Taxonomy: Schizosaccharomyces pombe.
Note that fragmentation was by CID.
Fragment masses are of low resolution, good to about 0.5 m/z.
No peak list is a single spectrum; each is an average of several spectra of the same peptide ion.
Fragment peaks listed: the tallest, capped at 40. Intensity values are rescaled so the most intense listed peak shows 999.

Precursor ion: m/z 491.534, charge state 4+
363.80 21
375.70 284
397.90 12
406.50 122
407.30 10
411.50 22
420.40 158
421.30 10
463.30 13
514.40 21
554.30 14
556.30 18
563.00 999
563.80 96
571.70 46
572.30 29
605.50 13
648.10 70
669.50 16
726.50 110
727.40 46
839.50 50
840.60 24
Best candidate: LHSFAIGLPGSPDLLAARK 90%
Intensity explained: 81%
Bond coverage: 4 of 18
Residues whose order the peaks leave open: L1-I6, G10-K19
Peak labels: b(7)++ = 363.80 | y(11)+++ = 375.70 | b(8)++ = 420.40 | y(10)++ = 514.40 | y(11)++ = 563.00 | y(13)++ = 648.10 | b(7)+ = 726.50 | b(7)+ iso1 = 727.40 | b(8)+ = 839.50 | b(8)+ iso1 = 840.60